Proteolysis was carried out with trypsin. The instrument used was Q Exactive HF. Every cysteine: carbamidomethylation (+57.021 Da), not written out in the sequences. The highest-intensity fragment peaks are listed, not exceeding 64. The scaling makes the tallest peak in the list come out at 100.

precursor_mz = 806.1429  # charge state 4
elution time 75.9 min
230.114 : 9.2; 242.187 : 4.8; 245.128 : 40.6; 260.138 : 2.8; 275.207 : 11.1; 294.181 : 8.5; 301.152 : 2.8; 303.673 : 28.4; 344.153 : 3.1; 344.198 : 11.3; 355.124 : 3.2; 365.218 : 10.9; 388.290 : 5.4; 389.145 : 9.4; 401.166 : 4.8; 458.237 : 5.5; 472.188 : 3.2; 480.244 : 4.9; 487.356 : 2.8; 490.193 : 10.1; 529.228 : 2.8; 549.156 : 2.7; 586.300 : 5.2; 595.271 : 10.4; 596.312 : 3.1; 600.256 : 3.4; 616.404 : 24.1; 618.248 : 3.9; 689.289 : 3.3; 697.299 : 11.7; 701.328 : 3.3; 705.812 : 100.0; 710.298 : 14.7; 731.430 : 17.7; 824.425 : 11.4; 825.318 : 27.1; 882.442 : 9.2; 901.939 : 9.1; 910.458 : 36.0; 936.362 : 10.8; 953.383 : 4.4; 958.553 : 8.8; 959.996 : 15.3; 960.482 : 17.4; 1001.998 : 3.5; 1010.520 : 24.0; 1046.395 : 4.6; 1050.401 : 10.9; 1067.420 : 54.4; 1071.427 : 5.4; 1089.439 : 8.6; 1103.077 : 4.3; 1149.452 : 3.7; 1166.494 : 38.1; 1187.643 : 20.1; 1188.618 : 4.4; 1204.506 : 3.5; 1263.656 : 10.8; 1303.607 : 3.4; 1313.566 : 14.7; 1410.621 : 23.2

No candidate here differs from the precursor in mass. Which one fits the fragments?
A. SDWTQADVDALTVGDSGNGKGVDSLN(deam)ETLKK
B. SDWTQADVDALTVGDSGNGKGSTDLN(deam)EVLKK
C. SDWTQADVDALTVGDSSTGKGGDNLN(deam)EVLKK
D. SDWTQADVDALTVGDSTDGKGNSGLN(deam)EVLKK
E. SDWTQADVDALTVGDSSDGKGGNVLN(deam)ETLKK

Option C: SDWTQADVDALTVGDSSTGKGGDNLN(deam)EVLKK. Matches among the b and y ions: 11 for A, 14 for B, 16 for C, 14 for D and 11 for E.

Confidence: near certain
Marked peaks:
y2+ +KK	275.207
y3+ +L	388.290
y4+ +V	487.356
y5+ +E	616.404
y6+ +N(deam)	731.430
y8+ +NL	958.553
y11+ +GGD	1187.643
y16++	824.425
y18++ +GD	910.458
y19++ +V	959.996
y20++ +T	1010.520
b3+ +SDW	389.145
b4+ +T	490.193
b5+ +Q	618.248
b6+ +A	689.289
b10+	1089.439
y18-NH3++	901.939
y20-NH3++	1001.998
b4-H2O+	472.188
b10-H2O+	1071.427
internal TQA	301.152
internal ADVD	401.166